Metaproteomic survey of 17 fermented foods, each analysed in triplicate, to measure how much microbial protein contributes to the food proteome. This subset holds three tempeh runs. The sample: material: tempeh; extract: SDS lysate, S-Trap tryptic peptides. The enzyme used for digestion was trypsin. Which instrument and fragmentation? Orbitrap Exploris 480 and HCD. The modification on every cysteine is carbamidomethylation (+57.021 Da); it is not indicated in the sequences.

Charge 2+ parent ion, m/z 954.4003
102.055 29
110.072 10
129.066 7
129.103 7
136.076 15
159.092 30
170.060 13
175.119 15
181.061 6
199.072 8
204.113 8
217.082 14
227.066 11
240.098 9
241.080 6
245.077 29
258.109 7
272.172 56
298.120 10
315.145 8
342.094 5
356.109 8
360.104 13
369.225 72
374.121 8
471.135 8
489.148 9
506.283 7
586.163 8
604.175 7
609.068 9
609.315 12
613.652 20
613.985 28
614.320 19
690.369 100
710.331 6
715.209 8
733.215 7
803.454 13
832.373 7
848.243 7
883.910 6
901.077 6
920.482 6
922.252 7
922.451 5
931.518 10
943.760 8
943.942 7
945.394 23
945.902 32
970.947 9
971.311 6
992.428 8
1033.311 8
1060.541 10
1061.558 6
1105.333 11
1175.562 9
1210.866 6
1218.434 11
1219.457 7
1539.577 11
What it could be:
- EDEDDEDEQIPSHPPR (firm, 99%)
Modified residues: none; Chemical formula: C77H114N22O35; Calculated mass: 1906.7817 Da; Explained intensity: 63%; Cleavage: one end was not made by the enzyme
Peak assignments: [(102.055, "a1"), (110.072, "Imm-H"), (175.119, "y1"), (217.082, "a2"), (227.066, "b2-H2O"), (240.098, "int(EQ-H2O)"), (245.077, "b2"), (258.109, "int(EQ)"), (272.172, "y2"), (342.094, "int(DED-H2O)"), (356.109, "b3-H2O"), (360.104, "int(DED)"), (369.225, "y3"), (374.121, "b3"), (471.135, "b4-H2O"), (489.148, "b4"), (506.283, "y4"), (586.163, "b5-H2O"), (604.175, "b5"), (690.369, "y6"), (710.331, "y12(2+)"), (715.209, "b6-H2O"), (733.215, "b6"), (803.454, "y7"), (832.373, "y14(2+)"), (848.243, "b7"), (931.518, "y8"), (945.394, "precursor-H2O(2+)"), (945.902, "precursor-H2O(2+) isotope"), (1218.434, "b10"), (1539.577, "b13")]